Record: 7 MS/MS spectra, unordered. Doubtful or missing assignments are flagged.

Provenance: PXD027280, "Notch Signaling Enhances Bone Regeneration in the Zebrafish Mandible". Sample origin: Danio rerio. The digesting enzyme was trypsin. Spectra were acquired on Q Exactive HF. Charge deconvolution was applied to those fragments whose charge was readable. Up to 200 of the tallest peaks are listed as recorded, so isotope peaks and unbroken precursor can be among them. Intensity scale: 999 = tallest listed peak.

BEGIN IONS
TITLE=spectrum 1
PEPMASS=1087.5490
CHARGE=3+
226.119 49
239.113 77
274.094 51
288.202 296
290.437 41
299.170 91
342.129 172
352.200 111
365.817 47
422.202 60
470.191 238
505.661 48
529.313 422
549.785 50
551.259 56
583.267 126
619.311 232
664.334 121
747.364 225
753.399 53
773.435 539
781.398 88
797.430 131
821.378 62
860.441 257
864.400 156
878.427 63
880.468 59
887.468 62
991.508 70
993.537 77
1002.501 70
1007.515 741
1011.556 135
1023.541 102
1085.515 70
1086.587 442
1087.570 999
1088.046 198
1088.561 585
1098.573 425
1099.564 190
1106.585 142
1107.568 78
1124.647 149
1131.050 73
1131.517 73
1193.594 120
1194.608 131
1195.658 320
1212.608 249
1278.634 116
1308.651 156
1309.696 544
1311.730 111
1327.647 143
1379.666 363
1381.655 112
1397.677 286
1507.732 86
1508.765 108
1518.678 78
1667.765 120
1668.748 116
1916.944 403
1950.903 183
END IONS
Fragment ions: 239.113 b2+, 288.202 y2+, 299.170 int LGQ, 352.200 b3+, 619.311 y5+, 747.364 y6+, 797.430 b7+, 860.441 y7+, 880.468 b8-H2O+, 993.537 b9-H2O+, 1007.515 y8+, 1011.556 b9+, 1106.585 y9+, 1124.647 b10+, 1308.651 y11+, 1379.666 y12+, 1507.732 y13+, 1667.765 y14+, 1950.903 y16+
Top hit: THLLGQFTLLANPWC[+57.0215]QADSVFLQSEDLR via the M+1 peak, 95%
Chemical formula: C146H223N39O44S
Organism: Danio rerio

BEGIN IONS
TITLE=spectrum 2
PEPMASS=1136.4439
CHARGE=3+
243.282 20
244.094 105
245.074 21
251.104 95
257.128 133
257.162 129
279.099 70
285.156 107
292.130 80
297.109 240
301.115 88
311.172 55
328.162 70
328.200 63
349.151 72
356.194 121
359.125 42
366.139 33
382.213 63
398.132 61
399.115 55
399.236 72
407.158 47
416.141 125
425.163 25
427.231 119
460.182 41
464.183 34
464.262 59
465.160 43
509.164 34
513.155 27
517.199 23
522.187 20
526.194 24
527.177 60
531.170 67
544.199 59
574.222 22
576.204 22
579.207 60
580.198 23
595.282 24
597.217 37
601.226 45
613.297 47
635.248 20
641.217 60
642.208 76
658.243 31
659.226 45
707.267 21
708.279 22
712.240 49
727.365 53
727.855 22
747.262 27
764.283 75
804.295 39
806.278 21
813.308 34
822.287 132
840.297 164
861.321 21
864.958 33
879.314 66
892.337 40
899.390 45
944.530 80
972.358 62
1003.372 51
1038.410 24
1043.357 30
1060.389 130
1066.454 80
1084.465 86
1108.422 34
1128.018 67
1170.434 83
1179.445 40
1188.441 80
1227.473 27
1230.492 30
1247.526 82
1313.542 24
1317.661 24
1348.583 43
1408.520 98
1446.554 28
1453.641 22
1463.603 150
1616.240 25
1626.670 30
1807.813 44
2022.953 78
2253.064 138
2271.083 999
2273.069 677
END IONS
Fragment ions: 244.094 int GEG, 257.162 a4+, 279.099 y2-H2O+, 285.156 b4+, 297.109 y2+, 301.115 int EGN, 328.200 a5+, 349.151 int GQY, 356.194 b5+, 399.236 a6+, 407.158 y3-H2O+, 416.141 int EGND, 425.163 y3+, 427.231 b6+, 464.183 y4-H2O+, 465.160 y4-NH3+, 522.187 int DYQD, 579.207 y5-H2O+, 580.198 y5-NH3+, 595.282 b8-H2O+, 597.217 y5+, 613.297 b8+, 712.240 y6+, 822.287 y7-H2O+, 840.297 y7+, 899.390 b11+, 1003.372 y8+, 1043.357 y9-NH3+, 1060.389 y9+, 1066.454 b13-H2O+, 1084.465 b13+, 1170.434 y10-H2O+, 1188.441 y10+, 1230.492 b14-NH3+, 1247.526 b14+, 1348.583 b15+, 1408.520 y12+, 1446.554 b16-NH3+, 1463.603 b16+, 1626.670 b17+
Top hit: GGAVAAGEGNDGQYTDYQDEGYQGYQDDGQDY via the M+1 peak, 98%
Chemical formula: C142H192N38O61
Organism: Danio rerio

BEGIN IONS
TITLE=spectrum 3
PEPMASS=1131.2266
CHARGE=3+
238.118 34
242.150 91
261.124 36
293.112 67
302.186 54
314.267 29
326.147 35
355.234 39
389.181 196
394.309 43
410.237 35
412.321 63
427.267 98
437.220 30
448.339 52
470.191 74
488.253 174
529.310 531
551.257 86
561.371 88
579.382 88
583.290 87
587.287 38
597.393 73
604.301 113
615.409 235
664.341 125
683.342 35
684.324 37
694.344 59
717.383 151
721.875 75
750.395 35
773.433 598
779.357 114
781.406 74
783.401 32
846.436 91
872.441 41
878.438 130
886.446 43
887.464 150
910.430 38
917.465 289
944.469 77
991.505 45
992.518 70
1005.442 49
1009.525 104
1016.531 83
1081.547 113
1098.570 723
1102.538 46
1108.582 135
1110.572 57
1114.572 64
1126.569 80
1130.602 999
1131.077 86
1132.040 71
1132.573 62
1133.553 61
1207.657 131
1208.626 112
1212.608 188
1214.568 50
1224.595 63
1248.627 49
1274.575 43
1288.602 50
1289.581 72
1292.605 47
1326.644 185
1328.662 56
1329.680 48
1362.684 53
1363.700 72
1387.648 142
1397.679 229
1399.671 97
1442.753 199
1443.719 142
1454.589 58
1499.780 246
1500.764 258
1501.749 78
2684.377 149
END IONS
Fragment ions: 242.150 b2+, 355.234 b3+, 587.287 y5-NH3+, 604.301 y5+, 664.341 y12-H2O++, 717.383 y6+, 721.875 y13++, 750.395 y14++, 846.436 y7+, 917.465 y8+, 944.469 b8+, 1016.531 y9+, 1102.538 b10+, 1214.568 b11-NH3+, 1288.602 b12+, 1328.662 y12-NH3+, 1387.648 b13+, 1442.753 y13+, 1499.780 y14+, 1500.764 b14+
Top hit: LQLPFNC[+57.0215]ATGEGVLYEVGPTLDVAEIQNQSK via the M+1 peak, 90%
Chemical formula: C149H236N38O50S
Organism: Danio rerio

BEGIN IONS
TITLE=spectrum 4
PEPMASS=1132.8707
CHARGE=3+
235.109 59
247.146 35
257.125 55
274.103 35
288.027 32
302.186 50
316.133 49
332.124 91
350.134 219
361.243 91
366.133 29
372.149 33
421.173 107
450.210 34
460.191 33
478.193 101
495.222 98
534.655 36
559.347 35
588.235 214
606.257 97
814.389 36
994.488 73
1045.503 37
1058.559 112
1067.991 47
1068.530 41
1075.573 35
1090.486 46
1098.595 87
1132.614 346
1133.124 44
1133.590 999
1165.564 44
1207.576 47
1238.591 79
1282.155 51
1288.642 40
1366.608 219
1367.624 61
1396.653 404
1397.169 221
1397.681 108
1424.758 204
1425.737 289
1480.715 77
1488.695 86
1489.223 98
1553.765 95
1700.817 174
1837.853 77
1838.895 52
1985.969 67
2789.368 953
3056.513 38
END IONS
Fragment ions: 235.109 b2+, 257.125 int AGQ, 274.103 int SDA, 316.133 int PMS, 332.124 b3-H2O+, 350.134 b3+, 361.243 y3+, 372.149 int DAGQ, 421.173 b4+, 460.191 b5-H2O+, 478.193 b5+, 588.235 b6-H2O+, 606.257 b6+, 1238.591 y20++, 1425.737 y12+, 1488.695 y25++, 1838.895 y15+, 1985.969 y16+
Top hit: FSDAGQPMSFTLEFHFEPN[+0.9840]DFFTQTILTK, 60%; alternatively FSDAGQPMSFTLEFHFEPNDFFTQ[+0.9840]TILTK, 15%; alternatively FSDAGQPMSFTLEFHFEPNDFFTQTILTK via the M+1 peak, 10%
Either deamidation, or the instrument picked a heavier isotope.
Organism: Danio rerio

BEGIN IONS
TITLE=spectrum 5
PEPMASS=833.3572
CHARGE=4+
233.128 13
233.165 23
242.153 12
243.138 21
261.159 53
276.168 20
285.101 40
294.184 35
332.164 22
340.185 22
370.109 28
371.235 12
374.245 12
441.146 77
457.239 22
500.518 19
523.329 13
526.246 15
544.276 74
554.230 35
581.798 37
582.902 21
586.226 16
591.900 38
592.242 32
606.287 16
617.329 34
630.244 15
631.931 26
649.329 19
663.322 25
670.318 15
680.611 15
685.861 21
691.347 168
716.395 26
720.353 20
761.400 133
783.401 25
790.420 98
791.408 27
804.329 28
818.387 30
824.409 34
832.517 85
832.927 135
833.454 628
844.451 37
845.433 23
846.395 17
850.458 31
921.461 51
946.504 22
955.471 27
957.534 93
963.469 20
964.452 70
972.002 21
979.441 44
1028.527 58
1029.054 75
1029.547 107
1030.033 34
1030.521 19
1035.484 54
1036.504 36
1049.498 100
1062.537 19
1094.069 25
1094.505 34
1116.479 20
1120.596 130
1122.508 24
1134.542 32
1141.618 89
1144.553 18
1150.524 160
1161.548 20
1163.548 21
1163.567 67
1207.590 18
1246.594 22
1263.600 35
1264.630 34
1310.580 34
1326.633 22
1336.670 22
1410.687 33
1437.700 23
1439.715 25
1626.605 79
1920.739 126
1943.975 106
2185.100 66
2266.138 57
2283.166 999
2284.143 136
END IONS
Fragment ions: 285.101 b2+, 294.184 y2+, 457.239 y3+, 544.276 y4+, 591.900 b14+++, 691.347 y5+, 790.420 y6+, 921.461 y7+, 1035.484 y8+, 1150.524 y9+, 1246.594 y10-NH3+, 1263.600 y10+, 1410.687 y11+, 1626.605 b13+, 1920.739 b15+
Top hit: M[+15.9949]HSEDSPDH[+57.0215]HDHQFFFLDNMVFSYFK, 20%; alternatively M[+15.9949]HSEDSPDHH[+57.0215]DHQFFFLDNMVFSYFK, 15%; alternatively M[+15.9949]HSEDSPDHHDH[+57.0215]QFFFLDNMVFSYFK, 15%
Localization is not certain.

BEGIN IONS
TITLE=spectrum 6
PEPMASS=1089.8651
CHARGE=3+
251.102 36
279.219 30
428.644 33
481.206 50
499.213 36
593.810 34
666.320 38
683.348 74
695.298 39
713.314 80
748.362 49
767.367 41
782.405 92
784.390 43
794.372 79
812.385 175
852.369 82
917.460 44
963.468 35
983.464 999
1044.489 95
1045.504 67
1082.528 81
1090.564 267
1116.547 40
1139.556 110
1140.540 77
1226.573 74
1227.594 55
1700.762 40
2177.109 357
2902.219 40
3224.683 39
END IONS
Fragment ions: 782.405 b16++, 983.464 y8+, 1082.528 y9+, 1139.556 y22++, 1226.573 y24++
Top hit: KVWLGETSSAYGGGAVGLSDTFVAGFM[+15.9949]WLDK via the M+2 peak, 60%

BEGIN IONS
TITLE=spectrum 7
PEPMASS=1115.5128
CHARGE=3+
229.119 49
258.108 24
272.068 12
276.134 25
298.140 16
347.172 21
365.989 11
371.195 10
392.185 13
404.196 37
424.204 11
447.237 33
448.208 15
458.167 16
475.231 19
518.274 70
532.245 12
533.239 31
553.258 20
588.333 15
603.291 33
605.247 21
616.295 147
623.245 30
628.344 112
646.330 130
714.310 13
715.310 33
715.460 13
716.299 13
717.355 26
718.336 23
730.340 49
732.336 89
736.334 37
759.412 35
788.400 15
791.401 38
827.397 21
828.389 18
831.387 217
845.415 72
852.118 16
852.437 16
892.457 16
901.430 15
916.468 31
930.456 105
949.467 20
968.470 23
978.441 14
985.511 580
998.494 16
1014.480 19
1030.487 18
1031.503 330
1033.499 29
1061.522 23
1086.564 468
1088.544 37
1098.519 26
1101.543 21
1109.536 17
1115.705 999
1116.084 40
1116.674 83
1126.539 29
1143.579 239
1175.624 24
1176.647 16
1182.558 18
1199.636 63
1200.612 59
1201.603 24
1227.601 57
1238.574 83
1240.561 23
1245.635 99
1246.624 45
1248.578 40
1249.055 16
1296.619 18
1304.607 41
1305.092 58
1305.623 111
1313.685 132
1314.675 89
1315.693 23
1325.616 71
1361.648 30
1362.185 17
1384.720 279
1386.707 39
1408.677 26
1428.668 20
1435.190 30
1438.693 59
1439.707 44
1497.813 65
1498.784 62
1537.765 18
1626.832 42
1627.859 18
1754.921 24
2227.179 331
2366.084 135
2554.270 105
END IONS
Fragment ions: 229.119 b2+, 258.108 int EGA, 298.140 b3-H2O+, 371.195 int IEGA, 448.208 y4+, 458.167 b4-H2O+, 605.247 b5-H2O+, 616.295 y6+, 623.245 b5+, 730.340 y7+, 736.334 b6+, 831.387 y8+, 930.456 y9+, 1014.480 y10-NH3+, 1031.503 y10+, 1245.635 y12+, 1248.578 b22-NH3++, 1304.607 y24++, 2366.084 y22+
Top hit: DLSC[+57.0215]FIIEGAEREDEGNYTITVTNPAGEDK via the M+1 peak, 70%; alternatively DLSC[+57.0215]FIIEGAEREDEGN[+0.9840]YTITVTNPAGEDK, 20%
Either deamidation, or the instrument picked a heavier isotope.
Organism: Danio rerio